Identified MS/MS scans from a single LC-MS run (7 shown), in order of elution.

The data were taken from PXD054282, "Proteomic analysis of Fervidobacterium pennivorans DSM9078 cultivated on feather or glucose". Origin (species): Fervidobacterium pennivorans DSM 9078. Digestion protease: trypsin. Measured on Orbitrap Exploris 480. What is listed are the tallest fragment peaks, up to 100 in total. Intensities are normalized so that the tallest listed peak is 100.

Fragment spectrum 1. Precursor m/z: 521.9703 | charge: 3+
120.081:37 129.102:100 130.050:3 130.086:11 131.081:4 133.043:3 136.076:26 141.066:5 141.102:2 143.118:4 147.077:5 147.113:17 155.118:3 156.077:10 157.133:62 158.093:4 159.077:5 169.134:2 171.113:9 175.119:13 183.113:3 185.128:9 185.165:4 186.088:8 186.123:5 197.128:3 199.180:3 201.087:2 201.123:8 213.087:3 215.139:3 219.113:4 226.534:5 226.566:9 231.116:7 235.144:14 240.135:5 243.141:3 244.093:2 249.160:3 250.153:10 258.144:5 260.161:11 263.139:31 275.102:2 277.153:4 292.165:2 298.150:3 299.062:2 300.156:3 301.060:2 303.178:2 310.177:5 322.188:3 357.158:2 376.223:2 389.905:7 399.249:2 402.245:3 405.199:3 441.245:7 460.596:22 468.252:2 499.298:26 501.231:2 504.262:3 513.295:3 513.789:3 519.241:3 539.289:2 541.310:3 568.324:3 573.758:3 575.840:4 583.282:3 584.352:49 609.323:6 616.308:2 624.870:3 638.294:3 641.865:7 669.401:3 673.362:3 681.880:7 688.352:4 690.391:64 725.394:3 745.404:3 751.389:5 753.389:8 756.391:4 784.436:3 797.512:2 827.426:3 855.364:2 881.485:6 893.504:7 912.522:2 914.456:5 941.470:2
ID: AIPDVRDGLKPVQR
Match probability: 99%
Calculated monoisotopic mass: 1562.8893 Da | Bonds covered: 9 of 13 | Protein: DNA gyrase subunit A (gyrA, H9UC65)
Ion assignments: 157.133 [a2], 158.093 [y1-NH3], 175.119 [y1], 185.128 [b2], 250.153 [y4++], 303.178 [y2], 399.249 [y7++], 402.245 [y3], 460.596 [y12+++], 499.298 [y4], 575.840 [y10-NH3++], 583.282 [internal PDVRD], 584.352 [y10++], 641.865 [y11++], 681.880 [y12-NH3++], 690.391 [y12++], 912.522 [y8]

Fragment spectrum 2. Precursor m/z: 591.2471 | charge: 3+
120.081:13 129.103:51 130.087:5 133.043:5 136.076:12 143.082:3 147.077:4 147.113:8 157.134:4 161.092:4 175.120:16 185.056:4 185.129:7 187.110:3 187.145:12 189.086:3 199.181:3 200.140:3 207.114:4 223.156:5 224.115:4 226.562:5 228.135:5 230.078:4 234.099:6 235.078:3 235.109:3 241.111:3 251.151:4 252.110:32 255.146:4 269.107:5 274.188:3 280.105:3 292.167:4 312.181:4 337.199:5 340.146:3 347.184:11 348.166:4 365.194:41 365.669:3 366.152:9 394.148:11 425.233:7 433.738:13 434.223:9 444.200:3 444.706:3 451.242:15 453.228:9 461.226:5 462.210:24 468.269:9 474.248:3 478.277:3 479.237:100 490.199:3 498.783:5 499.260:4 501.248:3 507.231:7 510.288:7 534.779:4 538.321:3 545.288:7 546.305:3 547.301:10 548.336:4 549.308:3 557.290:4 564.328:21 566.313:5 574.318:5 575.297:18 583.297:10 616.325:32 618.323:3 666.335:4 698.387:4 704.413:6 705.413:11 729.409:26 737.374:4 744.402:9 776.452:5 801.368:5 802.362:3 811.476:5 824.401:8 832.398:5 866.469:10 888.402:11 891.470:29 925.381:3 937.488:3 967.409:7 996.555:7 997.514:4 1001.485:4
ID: DNC(+57.02)M(+15.99)SFLSAM(+15.99)DGVHR
Match probability: 90%
Calculated monoisotopic mass: 1770.7124 Da | Bonds covered: 9 of 14 | Protein: Methyl-accepting chemotaxis protein (Ferpe_0419, H9UAL6)
Ion assignments: 120.081 [imm F], 133.043 [imm C(cam)], 175.120 [y1], 230.078 [b2], 312.181 [y2], 365.669 [y6++], 444.706 [y8++], 451.242 [y4-NH3], 468.269 [y4], 501.248 [y9++], 583.297 [y5], 666.335 [y6-CH4SO], 737.374 [y7-CH4SO], 801.368 [y7], 824.401 [y8-CH4SO], 888.402 [y8], 937.488 [y9-CH4SO], 1001.485 [y9]
Likely interfering peptide: IAMHIAAMAPR/2 at m/z 591.32, with 185.129 [b2], 453.228 [b4], 474.248 [y4], 545.288 [y5], 566.313 [b5], 616.325 [y6], 729.409 [y7], 866.469 [y8], 997.514 [y9]

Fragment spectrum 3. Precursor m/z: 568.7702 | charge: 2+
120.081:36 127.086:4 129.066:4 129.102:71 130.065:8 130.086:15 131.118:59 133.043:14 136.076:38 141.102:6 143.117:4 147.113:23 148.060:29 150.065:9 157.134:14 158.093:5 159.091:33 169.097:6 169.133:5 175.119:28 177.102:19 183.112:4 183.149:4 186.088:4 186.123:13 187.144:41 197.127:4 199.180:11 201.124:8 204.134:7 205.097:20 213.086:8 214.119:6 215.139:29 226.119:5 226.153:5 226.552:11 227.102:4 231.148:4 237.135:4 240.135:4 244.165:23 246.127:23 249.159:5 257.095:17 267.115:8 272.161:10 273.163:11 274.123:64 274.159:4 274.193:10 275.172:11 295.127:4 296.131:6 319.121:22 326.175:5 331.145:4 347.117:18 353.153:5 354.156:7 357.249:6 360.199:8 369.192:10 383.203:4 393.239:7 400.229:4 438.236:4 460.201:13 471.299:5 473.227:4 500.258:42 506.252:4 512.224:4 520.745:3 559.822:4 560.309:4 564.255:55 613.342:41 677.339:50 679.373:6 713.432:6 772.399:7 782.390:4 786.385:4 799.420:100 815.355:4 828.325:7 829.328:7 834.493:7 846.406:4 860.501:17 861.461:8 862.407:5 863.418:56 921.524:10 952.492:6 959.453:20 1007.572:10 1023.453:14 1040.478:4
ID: IC(+57.02)WLGM(+15.99)GQR
Match probability: 99%
Calculated monoisotopic mass: 1135.5267 Da | Bonds covered: 6 of 8 | Protein: Urocanate hydratase (hutU, H9UEG2)
Ion assignments: 133.043 [imm C(cam)], 158.093 [y1-NH3], 159.091 [imm W], 175.119 [y1], 246.127 [a2], 274.123 [b2], 360.199 [y3], 460.201 [b3], 500.258 [y5-CH4SO], 512.224 [y8++], 564.255 [y5], 613.342 [y6-CH4SO], 677.339 [y6], 799.420 [y7-CH4SO], 863.418 [y7], 959.453 [y8-CH4SO], 1023.453 [y8]

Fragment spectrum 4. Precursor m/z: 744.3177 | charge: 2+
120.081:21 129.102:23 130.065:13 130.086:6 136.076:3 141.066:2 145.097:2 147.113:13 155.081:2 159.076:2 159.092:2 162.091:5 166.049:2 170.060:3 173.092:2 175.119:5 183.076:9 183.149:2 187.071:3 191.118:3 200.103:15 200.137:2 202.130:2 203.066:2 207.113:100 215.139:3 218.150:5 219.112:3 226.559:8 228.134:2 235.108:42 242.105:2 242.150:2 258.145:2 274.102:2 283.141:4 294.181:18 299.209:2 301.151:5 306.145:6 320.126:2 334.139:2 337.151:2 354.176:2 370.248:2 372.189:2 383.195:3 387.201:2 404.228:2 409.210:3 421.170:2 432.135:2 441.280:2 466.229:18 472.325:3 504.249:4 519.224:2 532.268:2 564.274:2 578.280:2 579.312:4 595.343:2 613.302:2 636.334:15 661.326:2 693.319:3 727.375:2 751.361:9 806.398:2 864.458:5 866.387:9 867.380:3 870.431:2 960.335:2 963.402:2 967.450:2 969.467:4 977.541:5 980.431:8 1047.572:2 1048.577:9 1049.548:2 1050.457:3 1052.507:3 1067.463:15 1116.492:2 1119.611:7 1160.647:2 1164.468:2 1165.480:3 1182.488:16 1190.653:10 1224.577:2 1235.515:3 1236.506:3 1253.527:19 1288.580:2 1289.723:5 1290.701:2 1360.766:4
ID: SFADSNDDGIGDFK
Match probability: 99%
Calculated monoisotopic mass: 1486.6212 Da | Bonds covered: 12 of 13 | Protein: Glycosidase (Ferpe_1926, H9UEN2)
Ion assignments: 120.081 [imm F], 129.102 [y1-H2O], 130.086 [y1-NH3], 147.113 [y1], 159.076 [internal AD-CO], 187.071 [internal AD], 191.118 [internal FA-CO], 203.066 [internal DS], 207.113 [a2], 219.112 [internal FA], 228.134 [internal GIG], 235.108 [b2], 274.102 [internal ADS], 294.181 [y2], 306.145 [b3], 320.126 [internal GDF], 334.139 [internal FAD], 409.210 [y3], 421.170 [b4], 432.135 [internal DSND], 466.229 [y4], 579.312 [y5], 636.334 [y6], 751.361 [y7], 866.387 [y8], 963.402 [y9-NH3], 980.431 [y9], 1067.463 [y10], 1182.488 [y11], 1235.515 [y12-H2O], 1236.506 [y12-NH3], 1253.527 [y12]

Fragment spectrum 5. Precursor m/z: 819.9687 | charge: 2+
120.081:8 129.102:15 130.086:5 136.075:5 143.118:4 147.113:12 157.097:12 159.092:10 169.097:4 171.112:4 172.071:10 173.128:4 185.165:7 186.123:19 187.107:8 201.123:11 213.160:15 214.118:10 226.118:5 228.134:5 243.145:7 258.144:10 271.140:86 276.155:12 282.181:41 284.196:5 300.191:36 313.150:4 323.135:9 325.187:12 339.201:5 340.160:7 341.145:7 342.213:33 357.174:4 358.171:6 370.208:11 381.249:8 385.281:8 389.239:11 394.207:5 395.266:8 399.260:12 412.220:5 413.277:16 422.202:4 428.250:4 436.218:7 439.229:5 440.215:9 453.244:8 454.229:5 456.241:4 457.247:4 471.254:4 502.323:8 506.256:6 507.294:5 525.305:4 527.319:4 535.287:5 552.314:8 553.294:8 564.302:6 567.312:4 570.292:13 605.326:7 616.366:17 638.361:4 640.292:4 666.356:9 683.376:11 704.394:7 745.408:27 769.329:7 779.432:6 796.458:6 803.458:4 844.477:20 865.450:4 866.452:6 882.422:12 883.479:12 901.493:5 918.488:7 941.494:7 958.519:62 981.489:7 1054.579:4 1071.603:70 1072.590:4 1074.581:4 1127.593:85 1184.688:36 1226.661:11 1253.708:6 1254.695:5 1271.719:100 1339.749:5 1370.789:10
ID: ISVLVPENVAEELVK
Match probability: 90%
Calculated monoisotopic mass: 1637.9240 Da | Bonds covered: 6 of 14 | Protein: Aspartokinase (Ferpe_0314, H9UAB2)
Ion assignments: 129.102 [y1-H2O], 130.086 [y1-NH3], 147.113 [y1], 173.128 [a2], 201.123 [b2], 282.181 [b3-H2O], 300.191 [b3], 323.135 [internal PEN-H2O], 341.145 [internal PEN], 385.281 [a4], 395.266 [b4-H2O], 399.260 [internal SVLV], 413.277 [b4], 440.215 [internal VPEN], 564.302 [y10++], 605.326 [y11-NH3++], 640.292 [internal PENVAE], 883.479 [y8-H2O], 901.493 [y8], 1127.593 [y10], 1226.661 [y11], 1339.749 [y12]
Likely interfering peptide: VGNVSLLNVENLIEK/2 at m/z 820.96, with 157.097 [b2], 271.140 [b3], 276.155 [y2], 370.208 [b4], 389.239 [y3], 502.323 [y4], 616.366 [y5], 745.408 [y6], 844.477 [y7], 958.519 [y8], 1071.603 [y9], 1184.688 [y10], 1271.719 [y11], 1370.789 [y12]

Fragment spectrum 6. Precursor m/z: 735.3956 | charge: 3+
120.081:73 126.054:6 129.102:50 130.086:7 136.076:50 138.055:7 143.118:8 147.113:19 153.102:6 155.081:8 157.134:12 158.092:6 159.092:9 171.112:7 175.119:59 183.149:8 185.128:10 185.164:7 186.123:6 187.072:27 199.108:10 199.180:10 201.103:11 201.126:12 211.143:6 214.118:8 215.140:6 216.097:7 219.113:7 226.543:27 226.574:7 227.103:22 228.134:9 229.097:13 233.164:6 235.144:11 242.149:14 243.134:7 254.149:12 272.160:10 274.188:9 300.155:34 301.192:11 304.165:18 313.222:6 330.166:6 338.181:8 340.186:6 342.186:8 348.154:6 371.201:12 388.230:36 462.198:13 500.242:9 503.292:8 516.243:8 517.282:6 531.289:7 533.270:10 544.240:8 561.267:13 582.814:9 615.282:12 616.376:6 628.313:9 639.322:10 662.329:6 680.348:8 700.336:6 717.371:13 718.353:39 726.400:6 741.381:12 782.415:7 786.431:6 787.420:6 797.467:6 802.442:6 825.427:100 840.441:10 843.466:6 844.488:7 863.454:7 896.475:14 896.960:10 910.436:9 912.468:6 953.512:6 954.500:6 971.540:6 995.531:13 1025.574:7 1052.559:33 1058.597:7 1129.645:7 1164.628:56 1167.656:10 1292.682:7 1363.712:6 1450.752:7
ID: EGLIPMLSAQPNIVHNMLAR
Match probability: 99%
Calculated monoisotopic mass: 2203.1606 Da | Bonds covered: 11 of 19 | Protein: protein acetyllysine N-acetyltransferase (Ferpe_0493, H9UAT8)
Ion assignments: 158.092 [y1-NH3], 175.119 [y1], 187.072 [b2], 272.160 [a3], 300.155 [b3], 342.186 [internal IPM], 371.201 [y6++], 582.814 [y10++], 628.313 [internal PMLSAQ], 717.371 [y13-NH3++], 741.381 [y6], 782.415 [y14++], 840.441 [y7], 896.475 [y16++], 912.468 [b9], 1164.628 [y10], 1292.682 [y11], 1363.712 [y12], 1450.752 [y13]

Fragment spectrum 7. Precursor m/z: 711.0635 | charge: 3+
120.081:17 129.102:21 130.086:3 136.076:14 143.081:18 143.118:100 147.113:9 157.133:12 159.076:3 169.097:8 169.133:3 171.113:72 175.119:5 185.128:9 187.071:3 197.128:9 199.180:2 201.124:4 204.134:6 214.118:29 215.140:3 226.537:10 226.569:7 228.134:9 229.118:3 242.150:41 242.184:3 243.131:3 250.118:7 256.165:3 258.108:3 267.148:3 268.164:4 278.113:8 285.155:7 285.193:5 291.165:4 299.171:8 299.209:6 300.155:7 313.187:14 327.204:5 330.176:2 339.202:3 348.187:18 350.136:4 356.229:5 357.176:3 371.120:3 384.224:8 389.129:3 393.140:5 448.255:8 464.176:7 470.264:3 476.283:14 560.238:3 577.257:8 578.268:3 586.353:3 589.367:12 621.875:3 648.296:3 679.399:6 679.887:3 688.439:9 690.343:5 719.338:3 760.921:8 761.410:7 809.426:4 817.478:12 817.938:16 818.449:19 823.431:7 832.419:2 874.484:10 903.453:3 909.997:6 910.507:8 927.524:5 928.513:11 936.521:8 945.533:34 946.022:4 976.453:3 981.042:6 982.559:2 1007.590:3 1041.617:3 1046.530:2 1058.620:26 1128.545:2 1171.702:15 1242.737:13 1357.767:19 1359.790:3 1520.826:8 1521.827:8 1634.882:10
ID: AVAAAINYDALIQEVLKGSGK
Match probability: 99%
Calculated monoisotopic mass: 2130.1685 Da | Bonds covered: 19 of 20 | Protein: ABC-type dipeptide transport system, periplasmic component (Ferpe_0304, H9UAA2)
Ion assignments: 129.102 [y1-H2O], 130.086 [y1-NH3], 136.076 [imm Y], 143.081 [internal AA], 143.118 [a2], 147.113 [y1], 157.133 [internal AI-CO], 159.076 [internal DA-CO], 171.113 [b2], 185.128 [internal AI], 187.071 [internal DA], 201.124 [internal EV-CO], 204.134 [y2], 214.118 [internal AAA], 228.134 [internal IN], 229.118 [internal EV], 242.150 [b3], 242.184 [internal LK], 250.118 [internal NY-CO], 256.165 [internal AAI], 258.108 [internal QE], 278.113 [internal NY], 285.193 [a4], 291.165 [y3], 299.171 [internal AIN], 299.209 [internal LKG], 300.155 [internal DAL], 313.187 [b4], 327.204 [internal AAAI], 330.176 [y4-H2O], 348.187 [y4], 350.136 [internal YDA], 356.229 [a5], 357.176 [internal QEV], 384.224 [b5], 393.140 [internal NYD], 464.176 [internal NYDA], 470.264 [internal IQEV], 476.283 [y5], 586.353 [y11++], 589.367 [y6], 621.875 [y12++], 688.439 [y7], 760.921 [y14++], 809.426 [y15-NH3++], 817.478 [y8], 817.938 [y15++], 874.484 [y16++], 909.997 [y17++], 927.524 [y9-H2O], 928.513 [y9-NH3], 936.521 [y18-H2O++], 945.533 [y9], 981.042 [y19++], 1058.620 [y10], 1171.702 [y11], 1242.737 [y12], 1357.767 [y13], 1520.826 [y14], 1521.827 [y14 M+1], 1634.882 [y15]